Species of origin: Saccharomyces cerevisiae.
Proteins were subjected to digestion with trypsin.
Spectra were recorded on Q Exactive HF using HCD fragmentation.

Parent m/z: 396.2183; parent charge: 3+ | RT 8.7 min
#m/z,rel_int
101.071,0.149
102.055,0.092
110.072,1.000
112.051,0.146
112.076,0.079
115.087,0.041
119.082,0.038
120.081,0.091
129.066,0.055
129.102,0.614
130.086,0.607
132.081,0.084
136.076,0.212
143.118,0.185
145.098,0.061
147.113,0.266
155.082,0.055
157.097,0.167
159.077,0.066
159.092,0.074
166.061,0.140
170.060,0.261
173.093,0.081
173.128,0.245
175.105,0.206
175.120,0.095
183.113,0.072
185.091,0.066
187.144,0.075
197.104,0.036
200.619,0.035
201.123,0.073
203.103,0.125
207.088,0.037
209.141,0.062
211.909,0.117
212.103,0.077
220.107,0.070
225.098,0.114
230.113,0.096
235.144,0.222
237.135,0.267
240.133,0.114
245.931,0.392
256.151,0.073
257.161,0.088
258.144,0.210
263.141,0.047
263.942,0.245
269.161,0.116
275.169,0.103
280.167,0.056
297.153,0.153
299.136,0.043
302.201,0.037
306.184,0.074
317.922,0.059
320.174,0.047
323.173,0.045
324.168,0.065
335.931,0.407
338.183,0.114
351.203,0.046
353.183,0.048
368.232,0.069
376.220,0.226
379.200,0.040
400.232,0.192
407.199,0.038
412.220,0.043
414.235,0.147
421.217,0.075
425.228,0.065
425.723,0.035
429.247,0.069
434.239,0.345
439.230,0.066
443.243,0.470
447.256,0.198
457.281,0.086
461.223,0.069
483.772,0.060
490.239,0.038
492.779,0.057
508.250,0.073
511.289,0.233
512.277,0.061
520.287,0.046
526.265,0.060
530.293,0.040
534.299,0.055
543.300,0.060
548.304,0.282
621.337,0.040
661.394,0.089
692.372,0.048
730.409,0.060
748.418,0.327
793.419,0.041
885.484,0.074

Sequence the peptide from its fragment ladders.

The precursor's neutral mass is 1185.633 Da, given m/z 396.2183 and charge 3+.

Beginning at water plus a proton (19.018), read the y ions from the C-terminus:
y1 147.113: +128.095 = K
y2 275.169: +128.056 = Q
y3 376.220: +101.051 = T
y4 447.256: +71.036 = A
y5 548.304: +101.048 = T
y6 661.394: +113.090 = L/I
y7 748.418: +87.024 = S
y8 885.484: +137.066 = H
Spacing between the final y ion and MH+: 301.16 = an open gap

The b ladder begins at 1.007 (a proton) and is read from the N-terminus:
b2 203.103: +202.096 = a gap, perhaps A + M, or T + T
b4 439.230: +236.127 = a gap, perhaps H + V
b5 526.265: +87.035 = S

Joining the ladders at b 203.103 and y 885.484: 99.06 = V

That gives <202.096>VHSLTATQK; these steps do not settle the rest. L stands for leucine or isoleucine, which have the same mass.

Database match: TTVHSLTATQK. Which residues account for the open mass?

202.096 = TT (calculated 202.095)
The peptide's calculated mass is 1185.635 Da.

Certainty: 0.99
Annotation: 101.071 [imm(Q)]; 110.072 [imm(H)]; 129.102 [y1-H2O]; 130.086 [y1-NH3]; 145.098 [int TA-CO]; 147.113 [y1]; 155.082 [int TA-H2O]; 173.093 [int TA]; 173.128 [int TV-CO]; 175.105 [a2]; 183.113 [int TV-H2O]; 185.091 [b2-H2O]; 197.104 [int HS-CO]; 201.123 [int TV]; 203.103 [b2]; 207.088 [int HS-H2O]; 209.141 [int VH-CO]; 212.103 [int TQ-H2O]; 225.098 [int HS]; 230.113 [int TQ]; 237.135 [int VH]; 257.161 [y2-H2O]; 258.144 [y2-NH3]; 275.169 [y2]; 320.174 [b6^2+]; 324.168 [int VHS]; 338.183 [int TVH]; 376.220 [y3]; 421.217 [b4-H2O]; 429.247 [y4-H2O]; 434.239 [y8-H2O^2+]; 439.230 [b4]; 443.243 [y8^2+]; 447.256 [y4]; 483.772 [y9-H2O^2+]; 492.779 [y9^2+]; 508.250 [b5-H2O]; 526.265 [b5]; 530.293 [y5-H2O]; 534.299 [y10-H2O^2+]; 543.300 [y10^2+]; 548.304 [y5]; 621.337 [b6-H2O]; 661.394 [y6]; 730.409 [y7-H2O]; 748.418 [y7]; 793.419 [b8-H2O]; 885.484 [y8]